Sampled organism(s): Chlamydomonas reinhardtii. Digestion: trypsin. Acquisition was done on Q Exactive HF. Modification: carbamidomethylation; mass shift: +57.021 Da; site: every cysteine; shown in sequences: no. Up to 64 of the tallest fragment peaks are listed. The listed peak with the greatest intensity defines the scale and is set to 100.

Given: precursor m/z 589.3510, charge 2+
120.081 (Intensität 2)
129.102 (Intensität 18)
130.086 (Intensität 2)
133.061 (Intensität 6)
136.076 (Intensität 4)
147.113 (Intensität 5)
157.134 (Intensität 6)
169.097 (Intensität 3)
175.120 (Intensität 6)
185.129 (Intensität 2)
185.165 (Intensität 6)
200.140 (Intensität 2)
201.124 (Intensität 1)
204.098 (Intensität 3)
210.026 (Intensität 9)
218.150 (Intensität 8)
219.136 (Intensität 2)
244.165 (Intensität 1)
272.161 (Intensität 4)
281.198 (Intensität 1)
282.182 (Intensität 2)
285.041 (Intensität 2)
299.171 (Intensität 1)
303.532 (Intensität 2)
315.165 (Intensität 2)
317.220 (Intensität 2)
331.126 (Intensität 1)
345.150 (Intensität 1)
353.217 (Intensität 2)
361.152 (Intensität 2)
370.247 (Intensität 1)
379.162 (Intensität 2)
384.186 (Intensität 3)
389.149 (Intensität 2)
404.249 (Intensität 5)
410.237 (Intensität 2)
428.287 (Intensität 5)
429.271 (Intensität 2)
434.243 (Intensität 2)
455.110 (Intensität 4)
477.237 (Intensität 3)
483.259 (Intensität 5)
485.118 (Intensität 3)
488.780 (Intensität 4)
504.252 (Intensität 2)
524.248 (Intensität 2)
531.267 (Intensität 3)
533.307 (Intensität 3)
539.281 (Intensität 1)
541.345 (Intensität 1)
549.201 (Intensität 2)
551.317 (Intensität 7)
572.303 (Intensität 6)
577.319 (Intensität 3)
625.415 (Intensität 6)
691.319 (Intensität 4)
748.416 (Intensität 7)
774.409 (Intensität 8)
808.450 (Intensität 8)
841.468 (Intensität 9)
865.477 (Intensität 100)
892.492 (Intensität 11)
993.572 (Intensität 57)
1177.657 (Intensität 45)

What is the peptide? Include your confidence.
ALKGSAVFSVAK
Estimated confidence: near certain, 99%
Close rivals: n/a

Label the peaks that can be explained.
imm(F) = 120.081, y(1)-H2O = 129.102, y(1)-NH3 = 130.086, y(1) = 147.113, a(2) = 157.134, b(2) = 185.129, y(2)-H2O = 200.140, y(2)-NH3 = 201.124, y(2) = 218.150, int(GSAV) = 315.165, y(3) = 317.220, b(4)-NH3 = 353.217, b(4) = 370.247, y(4) = 404.249, y(10)-NH3++ = 488.780, y(5)-H2O = 533.307, y(5) = 551.317, y(8) = 808.450, y(9) = 865.477, y(10) = 993.572

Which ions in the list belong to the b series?
b2 and b4.